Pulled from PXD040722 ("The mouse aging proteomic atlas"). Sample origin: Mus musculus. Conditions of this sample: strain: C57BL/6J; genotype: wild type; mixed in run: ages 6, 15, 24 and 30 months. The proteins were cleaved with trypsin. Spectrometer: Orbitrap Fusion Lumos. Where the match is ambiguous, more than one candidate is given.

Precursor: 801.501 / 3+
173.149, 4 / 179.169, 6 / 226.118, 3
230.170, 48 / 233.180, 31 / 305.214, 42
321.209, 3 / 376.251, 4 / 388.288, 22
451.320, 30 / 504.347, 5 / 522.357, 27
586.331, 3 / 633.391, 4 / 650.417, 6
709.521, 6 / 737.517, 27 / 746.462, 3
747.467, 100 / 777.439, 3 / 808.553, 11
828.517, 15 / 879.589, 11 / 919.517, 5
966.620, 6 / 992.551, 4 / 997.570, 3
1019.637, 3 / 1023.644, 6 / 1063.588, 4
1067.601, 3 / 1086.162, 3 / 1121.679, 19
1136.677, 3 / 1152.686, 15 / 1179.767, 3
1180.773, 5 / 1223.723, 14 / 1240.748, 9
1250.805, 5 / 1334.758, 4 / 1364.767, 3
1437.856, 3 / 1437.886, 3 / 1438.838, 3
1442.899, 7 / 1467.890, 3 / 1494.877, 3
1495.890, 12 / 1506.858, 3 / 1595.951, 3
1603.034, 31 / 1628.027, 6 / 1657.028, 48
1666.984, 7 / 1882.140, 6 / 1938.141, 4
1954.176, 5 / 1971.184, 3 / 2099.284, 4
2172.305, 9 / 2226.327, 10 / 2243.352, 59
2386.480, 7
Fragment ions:
mz,ion
451.32,y1 +K[TMTpro]
522.36,y2 +A
650.42,y3 +Q
747.47,y4 +P
1179.77,y5 +K[TMTpro]
1250.81,y6 +A
737.52,b1 +[TMTpro]-K[TMTpro]
808.55,b2 +A
879.59,b3 +A
966.62,b4 +S
1023.64,b5 +G
1152.69,b6 +E
1223.72,b7 +A
828.52,b8²⁺ +K[TMTpro]
504.35,y2-H2O
633.39,y3-NH3
709.52,a1
305.21,cleaved tag
Potential peptides:
* [TMTpro]-K[TMTpro]AASGEAK[TMTpro]PQAK[TMTpro] | 99%
Elemental formula: C82[13C]28H188N20[15N]8O29; Explained intensity: 43%; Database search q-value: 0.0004; Protein: Histone H1.2 (H1-2, P15864); Taxon: Mus musculus; Observed mass: 2401.481 Da